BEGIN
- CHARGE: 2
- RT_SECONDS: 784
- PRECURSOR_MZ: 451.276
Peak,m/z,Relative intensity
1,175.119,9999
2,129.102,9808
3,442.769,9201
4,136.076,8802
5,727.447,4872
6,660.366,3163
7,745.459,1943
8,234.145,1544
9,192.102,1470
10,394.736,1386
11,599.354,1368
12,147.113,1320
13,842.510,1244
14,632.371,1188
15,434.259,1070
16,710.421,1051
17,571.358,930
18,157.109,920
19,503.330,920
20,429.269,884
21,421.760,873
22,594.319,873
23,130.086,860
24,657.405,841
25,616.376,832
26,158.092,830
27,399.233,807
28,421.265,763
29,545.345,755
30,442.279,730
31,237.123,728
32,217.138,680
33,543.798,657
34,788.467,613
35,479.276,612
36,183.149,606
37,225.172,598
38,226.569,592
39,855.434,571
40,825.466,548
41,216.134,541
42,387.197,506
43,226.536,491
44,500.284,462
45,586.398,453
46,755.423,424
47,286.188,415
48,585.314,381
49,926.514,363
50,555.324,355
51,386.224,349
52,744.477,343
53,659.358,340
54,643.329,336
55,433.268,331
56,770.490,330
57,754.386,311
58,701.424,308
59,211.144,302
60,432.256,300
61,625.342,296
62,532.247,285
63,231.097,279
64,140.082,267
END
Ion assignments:
y1 +R 175.119
y3 +KE 432.256
y4 +I 545.345
y5 +D 660.366
y6 +K 788.467
y6++ 394.736
b6 727.447
y1-H2O 157.109
y1-NH3 158.092
y5-NH3 643.329
y6-NH3++ 386.224
b6-NH3 710.421
precursor-H2O++ 442.279
precursor-NH3++ 442.769
Top hit: IKDIKER
Probability: 0.95
Formula: C39H72N12O12
Monoisotopic mass: 900.5393 Da
Share of listed intensity explained: 40%
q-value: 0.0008
Protein match: GTPase, probable translation factor (Ferpe_1263, H9UCV0)
Organism: Fervidobacterium pennivorans
Residues whose order the peaks leave open: K5-E6

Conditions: The sample originates from Fervidobacterium pennivorans DSM 9078. Digested with trypsin. Acquired on Orbitrap Exploris 480.